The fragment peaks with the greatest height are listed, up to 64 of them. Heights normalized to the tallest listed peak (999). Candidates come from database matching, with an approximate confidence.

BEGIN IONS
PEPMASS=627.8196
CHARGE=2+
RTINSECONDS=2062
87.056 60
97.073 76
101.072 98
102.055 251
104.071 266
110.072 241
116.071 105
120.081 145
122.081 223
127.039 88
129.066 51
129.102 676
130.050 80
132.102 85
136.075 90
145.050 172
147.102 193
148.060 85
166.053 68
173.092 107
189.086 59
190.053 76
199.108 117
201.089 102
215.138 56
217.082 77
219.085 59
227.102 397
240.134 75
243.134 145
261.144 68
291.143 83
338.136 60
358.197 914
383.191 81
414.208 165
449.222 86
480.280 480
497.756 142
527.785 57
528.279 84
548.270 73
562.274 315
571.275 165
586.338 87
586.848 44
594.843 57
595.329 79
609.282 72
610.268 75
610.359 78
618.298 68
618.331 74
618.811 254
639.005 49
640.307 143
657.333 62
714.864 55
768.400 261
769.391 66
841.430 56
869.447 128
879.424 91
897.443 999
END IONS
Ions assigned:
  101.072 imm Q
  102.055 imm E
  132.102 y1
  243.134 y2-H2O
  261.144 y2
  358.197 y3
  414.208 b3
  449.222 b7²⁺
  497.756 b8²⁺
  562.274 b9²⁺
  618.811 precursor-H2O²⁺
  640.307 b5
  768.400 b6
  841.430 y7
  869.447 a7
  879.424 b7-H2O
  897.443 b7
Potential peptides:
1. REQPEKEPEL (very strong)
Mass error: -0.4 ppm | Explained intensity: 42% | Source protein: Eukaryotic translation initiation factor 3 subunit A (EIF3A, Q14152) | Position in protein: 415-424

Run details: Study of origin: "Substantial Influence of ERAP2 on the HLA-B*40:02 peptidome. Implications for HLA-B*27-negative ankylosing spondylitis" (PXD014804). The sample is from Homo sapiens. Peptides analyzed as is, no protease digest. Precursors were fragmented using HCD; instrument: Q Exactive.